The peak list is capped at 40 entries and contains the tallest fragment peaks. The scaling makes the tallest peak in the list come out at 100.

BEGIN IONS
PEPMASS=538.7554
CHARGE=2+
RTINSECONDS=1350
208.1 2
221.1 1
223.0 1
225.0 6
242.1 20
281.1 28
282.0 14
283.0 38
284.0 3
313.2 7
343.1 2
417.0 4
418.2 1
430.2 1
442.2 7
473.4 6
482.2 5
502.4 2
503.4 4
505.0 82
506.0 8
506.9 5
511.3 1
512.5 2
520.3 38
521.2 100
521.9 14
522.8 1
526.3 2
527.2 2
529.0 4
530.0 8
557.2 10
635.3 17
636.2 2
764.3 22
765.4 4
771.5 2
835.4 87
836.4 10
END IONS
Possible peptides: {"LQAEDPTM(+15.99)R": "99%"}
Modified residues: oxidation on M8
Calculated mass: 1075.4968 Da
Intensity explained: 42%
Backbone bonds with an ion: 5 of 8
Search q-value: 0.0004
Protein match: Elongation factor G (SAMN02745229_02341, A0A1M5ZJ88)
Organism: Butyrivibrio fibrisolvens
Measured neutral mass: 1075.496 Da
Order taken from the database: P6-R9
Peak identities:
- b2-NH3, 225.0
- b2, 242.1
- b3, 313.2
- b4, 442.2
- y8^2, 482.2
- y4, 520.3
- precursor-H2O^2, 530.0
- b5, 557.2
- y5, 635.3
- y6, 764.3
- y6 M+1, 765.4
- y7, 835.4
- y7 M+1, 836.4

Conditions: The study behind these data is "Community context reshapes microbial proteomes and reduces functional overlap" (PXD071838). Digestion protease: trypsin. Fragmentation technique: CID. Fragment m/z values are accurate only to about 0.5.